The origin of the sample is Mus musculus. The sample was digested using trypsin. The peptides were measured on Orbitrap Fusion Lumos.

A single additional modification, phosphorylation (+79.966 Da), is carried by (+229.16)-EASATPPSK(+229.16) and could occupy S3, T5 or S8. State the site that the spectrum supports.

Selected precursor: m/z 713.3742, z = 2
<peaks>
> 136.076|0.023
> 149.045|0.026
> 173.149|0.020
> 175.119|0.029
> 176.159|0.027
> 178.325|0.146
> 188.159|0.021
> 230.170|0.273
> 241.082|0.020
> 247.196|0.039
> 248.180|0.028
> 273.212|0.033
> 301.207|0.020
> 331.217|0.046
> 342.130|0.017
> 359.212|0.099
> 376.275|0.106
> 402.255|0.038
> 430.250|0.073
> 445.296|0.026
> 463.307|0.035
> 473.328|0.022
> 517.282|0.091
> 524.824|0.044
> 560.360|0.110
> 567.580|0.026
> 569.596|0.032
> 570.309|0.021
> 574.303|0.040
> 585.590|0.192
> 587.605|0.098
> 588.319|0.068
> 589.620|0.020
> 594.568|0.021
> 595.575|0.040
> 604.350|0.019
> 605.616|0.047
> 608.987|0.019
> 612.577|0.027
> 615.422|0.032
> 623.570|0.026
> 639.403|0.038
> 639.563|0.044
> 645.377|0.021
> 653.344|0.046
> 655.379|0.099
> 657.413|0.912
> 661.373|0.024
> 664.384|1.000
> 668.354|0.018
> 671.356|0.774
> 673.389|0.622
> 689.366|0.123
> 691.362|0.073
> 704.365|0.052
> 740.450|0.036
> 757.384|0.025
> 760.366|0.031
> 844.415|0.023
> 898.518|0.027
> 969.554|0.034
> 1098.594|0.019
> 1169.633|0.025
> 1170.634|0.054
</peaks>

Judged by b3 at 517.282 and b4 at 588.319, the fit is to T5 and not to S3. Ion(s) y2 at 463.307, y3 at 560.360 and y4 at 657.413: match for T5, no match for S8. The site is T5: (+229.16)-EASAT(+79.97)PPSK(+229.16).

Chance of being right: 99%
Assignments:
230.170,whole tag
331.217,a1
359.212,b1
376.275,y1
402.255,a2
430.250,b2
445.296,y2-H2O
463.307,y2
517.282,b3
560.360,y3
570.309,b4-H2O
588.319,b4
639.403,y4-H2O
657.413,y4
664.384,p-H3PO4++
671.356,b5-H3PO4
704.365,p-H2O++
740.450,y5-H3PO4
898.518,y7-H3PO4
969.554,y8-H3PO4